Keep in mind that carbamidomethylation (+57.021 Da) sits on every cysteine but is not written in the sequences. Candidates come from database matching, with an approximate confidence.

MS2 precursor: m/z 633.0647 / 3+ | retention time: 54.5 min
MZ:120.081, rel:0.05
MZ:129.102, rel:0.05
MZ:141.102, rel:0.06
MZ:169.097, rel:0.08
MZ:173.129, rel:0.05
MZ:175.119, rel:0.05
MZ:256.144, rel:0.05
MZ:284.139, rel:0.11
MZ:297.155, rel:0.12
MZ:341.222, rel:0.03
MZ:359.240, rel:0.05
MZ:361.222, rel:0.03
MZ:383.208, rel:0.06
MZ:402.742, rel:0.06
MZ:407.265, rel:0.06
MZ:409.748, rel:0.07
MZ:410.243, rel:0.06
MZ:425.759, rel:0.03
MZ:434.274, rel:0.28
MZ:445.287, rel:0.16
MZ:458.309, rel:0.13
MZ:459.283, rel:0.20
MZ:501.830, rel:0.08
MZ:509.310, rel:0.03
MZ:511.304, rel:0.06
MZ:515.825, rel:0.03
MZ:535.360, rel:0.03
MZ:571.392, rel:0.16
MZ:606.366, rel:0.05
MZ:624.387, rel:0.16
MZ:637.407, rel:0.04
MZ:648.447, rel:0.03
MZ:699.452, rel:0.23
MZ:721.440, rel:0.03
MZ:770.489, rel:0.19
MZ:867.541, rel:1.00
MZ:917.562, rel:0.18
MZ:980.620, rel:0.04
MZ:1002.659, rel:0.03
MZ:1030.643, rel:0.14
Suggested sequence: PWVKLPPVIPAQIVIAR
Estimated probability: 0.99
Other contenders: none in contention
PTMs: none; Intensity explained: 86%; Measured neutral mass: 1896.172 Da
Fragment annotation:
m/z 141.102: PA-CO internal
m/z 169.097: PA internal
m/z 175.119: y1
m/z 256.144: a2
m/z 284.139: b2
m/z 297.155: PAQ internal
m/z 359.240: y3
m/z 361.222: b6++
m/z 383.208: b3
m/z 407.265: LPPV internal
m/z 409.748: b7++
m/z 410.243: IPAQ internal
m/z 425.759: y8-NH3++
m/z 434.274: y8++
m/z 458.309: y4
m/z 459.283: b8++
m/z 509.310: PAQIV internal
m/z 511.304: b4
m/z 515.825: b9++
m/z 571.392: y5
m/z 624.387: b5
m/z 637.407: y12++
m/z 699.452: y6
m/z 721.440: b6
m/z 770.489: y7
m/z 867.541: y8
m/z 917.562: b8
m/z 980.620: y9
m/z 1030.643: b9

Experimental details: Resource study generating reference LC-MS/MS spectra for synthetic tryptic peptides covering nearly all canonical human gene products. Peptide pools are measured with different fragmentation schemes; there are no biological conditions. Which fragmentation method? HCD. These are synthetic peptides, not a digest.